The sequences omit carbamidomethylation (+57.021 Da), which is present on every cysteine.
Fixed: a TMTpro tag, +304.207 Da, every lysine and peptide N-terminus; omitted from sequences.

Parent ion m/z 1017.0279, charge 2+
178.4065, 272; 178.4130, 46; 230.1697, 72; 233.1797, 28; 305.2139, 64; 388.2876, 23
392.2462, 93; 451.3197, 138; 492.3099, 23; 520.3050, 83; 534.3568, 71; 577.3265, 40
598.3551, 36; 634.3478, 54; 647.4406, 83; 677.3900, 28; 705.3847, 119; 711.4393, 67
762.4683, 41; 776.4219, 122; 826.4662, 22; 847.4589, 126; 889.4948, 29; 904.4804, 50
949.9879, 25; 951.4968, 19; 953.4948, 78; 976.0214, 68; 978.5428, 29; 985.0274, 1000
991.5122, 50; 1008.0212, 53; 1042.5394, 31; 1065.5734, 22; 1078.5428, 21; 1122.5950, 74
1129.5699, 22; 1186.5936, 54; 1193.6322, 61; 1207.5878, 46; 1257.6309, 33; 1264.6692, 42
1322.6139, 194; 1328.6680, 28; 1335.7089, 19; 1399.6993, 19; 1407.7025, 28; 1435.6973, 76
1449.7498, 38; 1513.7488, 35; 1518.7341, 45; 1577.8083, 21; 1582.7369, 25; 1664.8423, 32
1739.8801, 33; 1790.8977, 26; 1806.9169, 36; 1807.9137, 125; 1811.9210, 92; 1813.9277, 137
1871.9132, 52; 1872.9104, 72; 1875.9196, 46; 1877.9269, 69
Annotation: {"y_1": 451.3197, "y_2": 598.3551, "y_3": 711.4393, "y_4": 826.4662, "y_6": 1042.5394, "y_7": 1129.5699, "y_8": 1186.5936, "y_9": 1257.6309, "y_10": 1328.6680, "y_11": 1399.6993, "y_13": 1513.7488, "b_1": 392.2462, "b_2": 520.3050, "b_3": 577.3265, "b_4": 634.3478, "b_5": 705.3847, "b_6": 776.4219, "b_7": 847.4589, "b_8": 904.4804, "b_9": 991.5122, "b_10": 1078.5428, "b_11": 1207.5878, "b_12": 1322.6139, "b_13": 1435.6973, "b_14": 1582.7369, "y_2-CH4SO": 534.3568, "y_3-CH4SO": 647.4406, "y_4-CH4SO": 762.4683, "y_6-CH4SO": 978.5428, "y_7-CH4SO": 1065.5734, "y_8-CH4SO": 1122.5950, "y_9-CH4SO": 1193.6322, "y_10-CH4SO": 1264.6692, "y_11-CH4SO": 1335.7089, "y_13-CH4SO": 1449.7498, "y_14-CH4SO": 1577.8083, "b_14-CH4SO": 1518.7341, "a_2": 492.3099, "a_5": 677.3900, "a_13": 1407.7025, "p-CH4SO++": 985.0274, "p-H2O++": 1008.0212, "whole tag": 305.2139}
Candidate peptides: {"SQGGAAAGSSEDLM[Oxidation]K": "very high, 99%"}
PTMs: oxidation on M14 | Monoisotopic mass: 2032.0392 Da | Precursor mass error: +1.0 ppm | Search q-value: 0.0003 | Source protein: ADP-ribosylation factor-binding protein GGA1 (GGA1, Q9UJY5) | Location: 236-250 | Observed mass: 2032.041 Da | Order taken from the database: none

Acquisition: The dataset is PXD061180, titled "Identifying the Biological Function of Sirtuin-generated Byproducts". The sample analysed here came from Homo sapiens. Sample conditions: strain: HCT116; material: cell lysate; extract: soluble fraction after 48-58 °C heat gradient; multiplexed treatments: water control, O-acetyl-ADP-ribose, ADP-ribose, nicotinamide, NAD, AMP (1 mM each). Protease used: trypsin. The instrument in this experiment was Orbitrap Fusion Lumos; ions were fragmented by HCD.